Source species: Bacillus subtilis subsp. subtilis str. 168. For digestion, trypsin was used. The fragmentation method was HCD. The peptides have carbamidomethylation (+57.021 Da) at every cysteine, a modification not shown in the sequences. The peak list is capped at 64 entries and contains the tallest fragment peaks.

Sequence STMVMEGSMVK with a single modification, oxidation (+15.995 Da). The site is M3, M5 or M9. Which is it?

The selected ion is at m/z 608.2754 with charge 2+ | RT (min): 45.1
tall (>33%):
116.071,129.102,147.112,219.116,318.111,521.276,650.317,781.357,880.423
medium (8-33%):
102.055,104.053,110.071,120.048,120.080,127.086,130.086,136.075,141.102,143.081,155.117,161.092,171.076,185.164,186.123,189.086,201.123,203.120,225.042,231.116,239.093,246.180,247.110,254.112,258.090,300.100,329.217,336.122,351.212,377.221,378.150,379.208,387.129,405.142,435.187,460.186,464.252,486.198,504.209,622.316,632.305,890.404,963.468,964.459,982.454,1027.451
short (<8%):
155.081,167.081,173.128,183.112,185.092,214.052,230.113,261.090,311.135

For b3 at 336.122, y7 at 781.357 and y8 at 880.423, M3 gives a match and placement on M5 gives none. M3 accounts for y6 at 650.317, y7 at 781.357 and y8 at 880.423, which M9 cannot do. STM[Oxidation]VMEGSMVK, with M3 as the site.

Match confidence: almost certain
Peaks accounted for: 147.11: y1, 246.18: y2, 377.22: y3, 464.25: y4, 521.28: y5, 650.32: y6, 781.36: y7, 880.42: y8, 1027.45: y9, 189.09: b2, 336.12: b3, 435.19: b4, 129.10: y1-18, 130.09: y1-17, 632.31: y6-18, 963.47: y9-64, 171.08: b2-18, 318.11: b3-18, 161.09: a2, 203.12: internal-VM-28, 219.12: internal-M[Oxidation]V-28, 231.12: internal-VM, 247.11: internal-M[Oxidation]V, 261.09: internal-ME, 378.15: internal-M[Oxidation]VM, 405.14: internal-MEGS, 102.06: imm E, 104.05: imm M